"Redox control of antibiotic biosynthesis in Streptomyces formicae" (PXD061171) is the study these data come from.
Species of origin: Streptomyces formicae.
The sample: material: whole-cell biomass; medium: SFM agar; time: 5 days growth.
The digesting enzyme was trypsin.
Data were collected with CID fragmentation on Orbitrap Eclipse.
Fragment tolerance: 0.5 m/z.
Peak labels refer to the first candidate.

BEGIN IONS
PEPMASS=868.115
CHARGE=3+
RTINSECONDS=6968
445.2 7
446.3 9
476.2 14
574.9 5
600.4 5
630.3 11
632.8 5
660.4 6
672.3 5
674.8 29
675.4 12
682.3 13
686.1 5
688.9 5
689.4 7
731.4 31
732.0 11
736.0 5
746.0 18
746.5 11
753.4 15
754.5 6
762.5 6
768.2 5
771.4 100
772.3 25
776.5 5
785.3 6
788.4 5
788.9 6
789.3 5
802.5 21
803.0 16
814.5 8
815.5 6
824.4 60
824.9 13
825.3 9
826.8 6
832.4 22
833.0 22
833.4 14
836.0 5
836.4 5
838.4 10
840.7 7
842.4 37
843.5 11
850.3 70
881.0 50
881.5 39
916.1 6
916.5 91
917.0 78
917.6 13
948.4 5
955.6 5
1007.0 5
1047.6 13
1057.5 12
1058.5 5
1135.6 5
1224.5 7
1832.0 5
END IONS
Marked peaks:
y10+	771.4
y11+ +A	842.4
y12+ +L	955.6
b5+	762.5
b6+ +W	948.4
b7+ +V	1047.6
b10++ +TEA	674.8
b11++ +L	731.4
b12++ +D	788.9
b13++ +A	824.4
b14++ +L	881.0
b15+ +A	1832.0
b15++	916.5
b19++	1057.5
y10-H2O+	753.4
y10-H2O+ 13C	754.5
y10+ 13C	772.3
y11+ 13C	843.5
Assignment: (tmtpro)-DGITAWVTEALDALAPGGASGPASA (confidence 90%)
Monoisotopic mass: 2601.3247 Da; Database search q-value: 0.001; Protein: ATP-dependent Clp protease ATP-binding subunit ClpA (KY5_6969c, A0A291QKD4); Protein positions: 228-252; Species: Streptomyces formicae